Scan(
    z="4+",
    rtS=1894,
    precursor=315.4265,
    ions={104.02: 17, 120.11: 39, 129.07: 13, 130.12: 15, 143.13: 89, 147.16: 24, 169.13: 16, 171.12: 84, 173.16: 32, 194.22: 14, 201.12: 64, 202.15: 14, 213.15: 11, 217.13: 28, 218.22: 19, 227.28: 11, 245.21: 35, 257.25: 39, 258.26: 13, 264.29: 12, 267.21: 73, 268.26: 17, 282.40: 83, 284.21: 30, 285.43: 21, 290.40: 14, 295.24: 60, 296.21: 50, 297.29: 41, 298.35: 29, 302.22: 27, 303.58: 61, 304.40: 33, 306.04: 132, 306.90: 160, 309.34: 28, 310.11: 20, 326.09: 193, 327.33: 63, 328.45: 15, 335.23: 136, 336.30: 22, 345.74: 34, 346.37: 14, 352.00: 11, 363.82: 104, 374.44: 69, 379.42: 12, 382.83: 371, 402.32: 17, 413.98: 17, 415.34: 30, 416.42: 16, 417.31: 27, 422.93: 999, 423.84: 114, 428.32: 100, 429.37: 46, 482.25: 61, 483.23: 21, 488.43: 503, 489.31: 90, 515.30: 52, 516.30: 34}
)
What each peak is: 143.13 = a2, 171.12 = b2, 282.40 = y7 3+, 284.21 = b3, 326.09 = y8 3+, 363.82 = y9 3+, 382.83 = y10 3+, 415.34 = b4, 422.93 = y7 2+, 488.43 = y8 2+
Putative peptide: IGIMPGHIHQR (confidence 99%)
Elemental formula: C55H91N19O13S | Intensity explained: 54% | Bonds covered: 4 of 10 | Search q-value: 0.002

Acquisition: The sample comes from Magallana gigas. Conditions of this sample: material: gill mitochondria; extract: phosphoprotein-enriched mitochondrial proteins. enzyme=trypsin. MS/MS fragmentation: CID. MS2 resolution: low (0.5 m/z tolerance).